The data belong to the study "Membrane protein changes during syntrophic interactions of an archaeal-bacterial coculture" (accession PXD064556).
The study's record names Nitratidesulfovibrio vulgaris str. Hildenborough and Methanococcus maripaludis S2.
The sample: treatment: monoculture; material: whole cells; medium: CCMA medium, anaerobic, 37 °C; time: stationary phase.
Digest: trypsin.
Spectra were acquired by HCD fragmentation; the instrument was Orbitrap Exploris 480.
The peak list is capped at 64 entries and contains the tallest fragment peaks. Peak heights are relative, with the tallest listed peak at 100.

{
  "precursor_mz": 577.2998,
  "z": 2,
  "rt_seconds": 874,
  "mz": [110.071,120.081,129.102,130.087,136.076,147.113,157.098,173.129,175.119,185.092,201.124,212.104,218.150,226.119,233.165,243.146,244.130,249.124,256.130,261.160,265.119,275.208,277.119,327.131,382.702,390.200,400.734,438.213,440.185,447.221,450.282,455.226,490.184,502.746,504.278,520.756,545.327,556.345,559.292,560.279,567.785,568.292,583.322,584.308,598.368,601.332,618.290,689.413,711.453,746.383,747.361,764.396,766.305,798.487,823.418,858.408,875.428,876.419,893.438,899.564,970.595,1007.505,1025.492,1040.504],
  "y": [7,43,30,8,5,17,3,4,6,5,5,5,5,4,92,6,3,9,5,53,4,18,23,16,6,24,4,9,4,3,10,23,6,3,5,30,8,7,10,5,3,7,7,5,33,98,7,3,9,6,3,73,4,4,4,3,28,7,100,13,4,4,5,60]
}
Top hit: IFEYPNDKK
Probability correct: 0.99
Alternative assignments: none in contention
Modifications: none; Calculated mass: 1152.5815 Da; Precursor error: +3.1 ppm; Bonds covered: 7 of 8; Protein: Putative thymidylate synthase (thyA, A0A7J9P468); Protein positions: 87-95; Taxon: Methanococcus maripaludis; Residues the ladder does not order: N6-D7
Assignments:
* 893.438 = y(7)
* 601.332 = y(5)
* 233.165 = a(2)
* 764.396 = y(6)
* 1040.504 = y(8)
* 261.160 = b(2)
* 120.081 = F immonium
* 129.102 = y(1)-H2O
* 520.756 = y(8)^2
* 875.428 = y(7)-H2O
* 390.200 = b(3)
* 455.226 = int. PNDK
* 277.119 = int. FE
* 275.208 = y(2)
* 147.113 = y(1)
* 327.131 = int. PND
* 438.213 = y(7)-H2O^2
* 249.124 = int. FE-CO
* 130.087 = y(1)-NH3
* 876.419 = y(7)-NH3
* 583.322 = y(5)-H2O
* 568.292 = precursor-H2O^2
* 746.383 = y(6)-H2O
* 382.702 = y(6)^2
* 504.278 = y(4)
* 584.308 = y(5)-NH3
* 136.076 = Y immonium
* 212.104 = int. PN
* 440.185 = int. FEY
* 244.130 = y(4)-NH3^2
* 747.361 = y(6)-NH3
* 447.221 = y(7)^2